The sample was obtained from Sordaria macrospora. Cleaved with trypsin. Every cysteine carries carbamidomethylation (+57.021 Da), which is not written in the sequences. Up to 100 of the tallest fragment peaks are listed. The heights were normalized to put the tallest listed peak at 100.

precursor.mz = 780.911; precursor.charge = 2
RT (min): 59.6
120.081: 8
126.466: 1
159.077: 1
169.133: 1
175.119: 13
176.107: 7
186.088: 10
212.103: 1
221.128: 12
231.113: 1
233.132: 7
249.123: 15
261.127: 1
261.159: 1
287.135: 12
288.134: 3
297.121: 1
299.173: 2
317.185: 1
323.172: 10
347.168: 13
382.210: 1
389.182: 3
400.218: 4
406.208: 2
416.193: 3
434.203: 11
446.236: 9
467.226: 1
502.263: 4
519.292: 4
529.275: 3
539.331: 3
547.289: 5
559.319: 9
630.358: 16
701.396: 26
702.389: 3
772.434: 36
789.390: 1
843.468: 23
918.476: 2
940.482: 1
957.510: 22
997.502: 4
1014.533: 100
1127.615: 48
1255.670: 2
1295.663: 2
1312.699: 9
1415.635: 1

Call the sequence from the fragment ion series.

In neutral form, the 2+ precursor at m/z 780.911 has a mass of 1559.807 Da.

y series, reading in from the C-terminus, initial value water plus a proton (19.018):
y1 175.119: +156.101 = R
y3 347.168: +172.049 = a gap that may be D + G (this step gives no order)
y4 446.236: +99.068 = V
y5 559.319: +113.083 = L/I
y6 630.358: +71.039 = A
y7 701.396: +71.038 = A
y8 772.434: +71.038 = A
y9 843.468: +71.034 = A
y10 957.510: +114.042 = N
y11 1014.533: +57.023 = G
y12 1127.615: +113.082 = L/I
y13 1255.670: +128.055 = Q
y14 1312.699: +57.029 = G
Last y -> MH+ (whole peptide): 248.12 = a gap that may be F + T (this step gives no order)

Here is the b series, read from the N-terminus and starting from a proton (1.007):
b2 249.123: +248.116 = a gap that may be F + T (this step gives no order)
b4 434.203: +185.080 = a gap that may be A + N, or G + Q (this step gives no order)
b5 547.289: +113.086 = L/I
b 789.390: +242.101 = a gap that may be N + Q (this step gives no order)

Sequence with mass gaps: [gap 248.116]GQLGNAAAALV[gap 172.049]R. Any L could be I.

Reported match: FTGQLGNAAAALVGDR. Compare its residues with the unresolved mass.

- FT: calculated 248.116, observed 248.116
- GD: calculated 172.048, observed 172.049
Peptide mass: 1559.806 Da (calculated).

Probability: 0.99
Explained peaks: immonium F = 120.081, internal TG = 159.077, y1+ = 175.119, internal GQ = 186.088, a2+ = 221.128, b2-H2O+ = 231.113, b2+ = 249.123, internal TGQ = 287.135, b3-H2O+ = 288.134, internal GQL = 299.173, y3+ = 347.168, internal TGQL = 400.218, a4+ = 406.208, b4-H2O+ = 416.193, b4+ = 434.203, y4+ = 446.236, a5+ = 519.292, b5-H2O+ = 529.275, b5+ = 547.289, y5+ = 559.319, y6+ = 630.358, y7+ = 701.396, y8+ = 772.434, b8+ = 789.390, y9+ = 843.468, y10-NH3+ = 940.482, y10+ = 957.510, y11-NH3+ = 997.502, y11+ = 1014.533, y12+ = 1127.615, y13+ = 1255.670, y14-NH3+ = 1295.663, y14+ = 1312.699